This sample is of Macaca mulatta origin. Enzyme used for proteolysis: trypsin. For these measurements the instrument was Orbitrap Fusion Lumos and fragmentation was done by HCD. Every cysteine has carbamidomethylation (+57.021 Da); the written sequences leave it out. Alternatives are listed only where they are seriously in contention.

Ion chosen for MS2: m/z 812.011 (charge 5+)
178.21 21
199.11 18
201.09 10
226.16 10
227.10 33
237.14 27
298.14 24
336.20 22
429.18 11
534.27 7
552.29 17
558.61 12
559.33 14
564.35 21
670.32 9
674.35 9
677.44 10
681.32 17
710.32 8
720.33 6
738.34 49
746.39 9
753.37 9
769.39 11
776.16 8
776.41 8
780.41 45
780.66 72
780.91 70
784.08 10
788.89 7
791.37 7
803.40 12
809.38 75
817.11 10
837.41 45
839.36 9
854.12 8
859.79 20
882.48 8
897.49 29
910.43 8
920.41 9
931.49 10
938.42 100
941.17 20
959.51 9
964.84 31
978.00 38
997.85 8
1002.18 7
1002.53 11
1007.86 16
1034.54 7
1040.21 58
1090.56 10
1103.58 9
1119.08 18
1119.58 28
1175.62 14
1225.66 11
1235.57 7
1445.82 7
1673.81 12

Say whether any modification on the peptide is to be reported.
No modification to report.

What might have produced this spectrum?
- VHVSEEGAEPEAMLQVLGPKPALPAGTEDTAKEDAANRK, confident, 98%

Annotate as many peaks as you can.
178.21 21 unassigned
199.11 18 internal-EP-28
201.09 10 internal-AE
226.16 10 internal-PK
227.10 33 internal-EP
237.14 27 b2
298.14 24 internal-AEP
336.20 22 b3
429.18 11 internal-PEAM
534.27 7 b5-18
552.29 17 unassigned
558.61 12 y16(3+)
559.33 14 y5
564.35 21 unassigned
670.32 9 internal-PEAMLQ
674.35 9 unassigned
677.44 10 unassigned
681.32 17 b6
710.32 8 unassigned
720.33 6 b7-18
738.34 49 b7
746.39 9 y22(3+)
753.37 9 y14(2+)
769.39 11 unassigned
776.16 8 unassigned
776.41 8 unassigned
780.41 45 unassigned
780.66 72 unassigned
780.91 70 unassigned
784.08 10 y23(3+)
788.89 7 y15(2+)
791.37 7 b8-18
803.40 12 y7
809.38 75 b8
817.11 10 y24(3+)
837.41 45 y16(2+)
839.36 9 unassigned
854.12 8 unassigned
859.79 20 y25(3+)
882.48 8 unassigned
897.49 29 y26(3+)
910.43 8 a9
920.41 9 b9-18
931.49 10 y8
938.42 100 b9
941.17 20 y27(3+)
959.51 9 unassigned
964.84 31 y28(3+)
978.00 38 y19(2+)
997.85 8 unassigned
1002.18 7 unassigned
1002.53 11 y9
1007.86 16 y29(3+)
1034.54 7 unassigned
1040.21 58 y30(3+)
1090.56 10 y21(2+)
1103.58 9 y10
1119.08 18 y22(2+)
1119.58 28 y22(2+) iso1
1175.62 14 y23(2+)
1225.66 11 unassigned
1235.57 7 unassigned
1445.82 7 unassigned
1673.81 12 y16